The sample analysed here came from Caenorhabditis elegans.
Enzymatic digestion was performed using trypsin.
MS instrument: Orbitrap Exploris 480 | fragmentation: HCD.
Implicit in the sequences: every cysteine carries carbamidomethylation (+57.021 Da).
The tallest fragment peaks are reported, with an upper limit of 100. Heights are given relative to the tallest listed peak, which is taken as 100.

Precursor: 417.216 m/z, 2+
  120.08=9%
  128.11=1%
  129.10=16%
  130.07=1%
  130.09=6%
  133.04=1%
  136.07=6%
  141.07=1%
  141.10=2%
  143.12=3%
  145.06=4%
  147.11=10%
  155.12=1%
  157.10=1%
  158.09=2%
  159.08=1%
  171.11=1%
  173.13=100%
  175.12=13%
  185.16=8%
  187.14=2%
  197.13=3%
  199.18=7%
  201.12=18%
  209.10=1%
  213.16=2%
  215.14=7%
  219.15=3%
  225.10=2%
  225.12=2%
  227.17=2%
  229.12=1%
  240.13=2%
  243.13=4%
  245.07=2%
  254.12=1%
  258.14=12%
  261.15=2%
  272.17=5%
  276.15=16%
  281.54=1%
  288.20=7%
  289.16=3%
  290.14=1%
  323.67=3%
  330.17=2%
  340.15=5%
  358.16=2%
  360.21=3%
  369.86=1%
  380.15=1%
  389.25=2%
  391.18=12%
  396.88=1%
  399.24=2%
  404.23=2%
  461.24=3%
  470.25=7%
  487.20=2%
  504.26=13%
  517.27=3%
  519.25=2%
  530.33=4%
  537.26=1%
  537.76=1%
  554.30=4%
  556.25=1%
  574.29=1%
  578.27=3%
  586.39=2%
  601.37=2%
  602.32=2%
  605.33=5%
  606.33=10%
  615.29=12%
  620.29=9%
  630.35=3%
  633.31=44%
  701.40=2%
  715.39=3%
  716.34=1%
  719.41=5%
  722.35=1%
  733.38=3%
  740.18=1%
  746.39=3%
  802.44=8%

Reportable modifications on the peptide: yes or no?
None.

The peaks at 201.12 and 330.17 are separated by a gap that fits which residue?
Here the gap is 129.05, a match for glutamate (E) with its residue mass of 129.04.

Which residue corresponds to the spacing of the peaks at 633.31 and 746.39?
Spacing 113.08 -> leucine or isoleucine (L/I), residue mass 113.08.

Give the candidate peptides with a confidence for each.
SLEIDEK (0.99)

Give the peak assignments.
173.13 a2, 633.31 y5, 201.12 b2, 276.15 y2, 129.10 y1-H2O, 504.26 y4, 258.14 y2-H2O, 391.18 y3, 615.29 y5-H2O, 147.11 y1, 215.14 int. LE-CO, 130.09 y1-NH3, 340.15 int. EID-H2O, 243.13 int. LE, 746.39 y6, 245.07 int. DE, 487.20 int. EIDE, 225.12 int. LE-H2O, 330.17 b3, 358.16 int. EID, 229.12 int. ID